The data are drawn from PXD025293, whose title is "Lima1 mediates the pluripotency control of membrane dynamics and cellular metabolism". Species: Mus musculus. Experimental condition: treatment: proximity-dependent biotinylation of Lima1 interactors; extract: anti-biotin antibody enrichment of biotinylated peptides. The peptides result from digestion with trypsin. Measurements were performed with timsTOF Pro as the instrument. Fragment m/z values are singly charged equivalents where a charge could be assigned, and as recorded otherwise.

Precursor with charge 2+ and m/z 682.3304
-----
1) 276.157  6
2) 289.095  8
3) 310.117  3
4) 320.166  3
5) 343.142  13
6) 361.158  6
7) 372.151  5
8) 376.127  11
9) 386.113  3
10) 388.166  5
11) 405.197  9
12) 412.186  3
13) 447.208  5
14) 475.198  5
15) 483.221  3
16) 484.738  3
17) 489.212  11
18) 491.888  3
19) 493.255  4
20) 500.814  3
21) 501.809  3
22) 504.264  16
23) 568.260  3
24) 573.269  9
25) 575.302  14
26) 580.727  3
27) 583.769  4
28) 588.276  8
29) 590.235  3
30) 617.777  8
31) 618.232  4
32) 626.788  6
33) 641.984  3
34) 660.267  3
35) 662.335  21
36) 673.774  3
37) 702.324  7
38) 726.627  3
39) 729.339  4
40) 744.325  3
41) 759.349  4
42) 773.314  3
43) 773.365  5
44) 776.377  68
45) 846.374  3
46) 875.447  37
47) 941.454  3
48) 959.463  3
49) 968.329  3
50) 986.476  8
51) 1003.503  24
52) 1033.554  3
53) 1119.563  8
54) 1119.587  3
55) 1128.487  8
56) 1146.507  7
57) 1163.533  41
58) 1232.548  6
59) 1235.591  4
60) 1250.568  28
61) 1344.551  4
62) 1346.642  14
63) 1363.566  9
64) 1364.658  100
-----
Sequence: ISC(cam)QVNSAVEEK
Probability correct: 99%
PTMs: carbamidomethylation on C3; Formula: C55H94N16O22S; Monoisotopic mass: 1362.6449 Da; Matched intensity: 60%; Bond coverage: 10 of 11; Protein match: Anillin (Anln, Q8K298); Position in protein: 973-984; Protein's organism: Mus musculus; Neutral mass: 1362.646 Da
Marked peaks: {"y2": 276.157, "y3": 405.197, "y4": 504.264, "y5": 575.302, "y6": 662.335, "y7": 776.377, "y8": 875.447, "y9": 1003.503, "y10": 1163.533, "y11": 1250.568, "b3": 361.158, "b4": 489.212, "b5": 588.276, "b6": 702.324, "b9": 959.463, "y3-NH3": 388.166, "y7-NH3": 759.349, "y9-NH3": 986.476, "y9-H2O 2+": 493.255, "y10-NH3": 1146.507, "y10-H2O 2+": 573.269, "y11-H2O": 1232.548, "b3-H2O": 343.142, "b9-H2O": 941.454, "int(C(cam)Q)": 289.095, "int(SC(cam)Q)": 376.127, "int(SC(cam)QV)": 475.198}